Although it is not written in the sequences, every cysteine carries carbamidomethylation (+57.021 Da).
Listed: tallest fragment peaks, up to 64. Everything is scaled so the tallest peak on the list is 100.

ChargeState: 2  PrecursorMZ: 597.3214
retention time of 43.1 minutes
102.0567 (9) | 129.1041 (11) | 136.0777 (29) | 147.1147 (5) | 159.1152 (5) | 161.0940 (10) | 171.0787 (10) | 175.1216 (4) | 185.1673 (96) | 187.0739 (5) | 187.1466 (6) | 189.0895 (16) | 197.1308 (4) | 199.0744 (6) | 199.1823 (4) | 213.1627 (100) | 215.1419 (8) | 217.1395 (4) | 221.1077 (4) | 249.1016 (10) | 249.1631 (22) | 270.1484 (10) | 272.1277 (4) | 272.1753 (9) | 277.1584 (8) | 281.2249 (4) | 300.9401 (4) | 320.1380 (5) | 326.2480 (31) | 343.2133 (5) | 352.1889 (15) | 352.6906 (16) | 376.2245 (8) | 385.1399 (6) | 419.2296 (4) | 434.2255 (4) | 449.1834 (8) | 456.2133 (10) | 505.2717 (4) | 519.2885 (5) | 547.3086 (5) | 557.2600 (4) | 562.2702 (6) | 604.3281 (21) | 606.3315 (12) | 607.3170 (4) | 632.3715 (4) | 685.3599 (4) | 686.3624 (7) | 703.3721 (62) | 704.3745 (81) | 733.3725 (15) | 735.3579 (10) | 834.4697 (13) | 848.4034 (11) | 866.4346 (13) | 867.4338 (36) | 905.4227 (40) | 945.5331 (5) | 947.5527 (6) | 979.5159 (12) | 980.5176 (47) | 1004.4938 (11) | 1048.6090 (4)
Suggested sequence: [Gln->pyro-Glu]-QHAELISGIDK, 0.90
Molecular formula: C52H84N14O18
Theoretical neutral mass: 1192.6088 Da
Mass error: +16.3 ppm
Cleavages seen: 6 of 10
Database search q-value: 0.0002
Fragment annotation: {"E immonium": 102.0567, "y1-H2O": 129.1041, "y1": 147.1147, "a2": 221.1077, "b2": 249.1016, "b3": 320.1380, "b4": 449.1834, "y5": 519.2885, "b5": 562.2702, "y6": 632.3715, "y9": 945.5331}
Likely also present: LVLYPTEQTK, 2+, precursor 596.34. Ions: b2 213.1627, b3 326.2480, y3 376.2245, y4 505.2717, y6 703.3721, y7 866.4346, y8 979.5159

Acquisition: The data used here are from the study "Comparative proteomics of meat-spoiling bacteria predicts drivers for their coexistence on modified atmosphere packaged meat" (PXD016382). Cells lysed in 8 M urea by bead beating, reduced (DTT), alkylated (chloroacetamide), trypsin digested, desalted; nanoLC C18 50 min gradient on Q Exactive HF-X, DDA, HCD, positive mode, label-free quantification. Experimental condition: material: bacterial cells; medium: meat simulation medium; time: exponential growth phase. Proteolytic enzyme: trypsin. Fragment spectra were generated by HCD and measured on Q Exactive HF-X.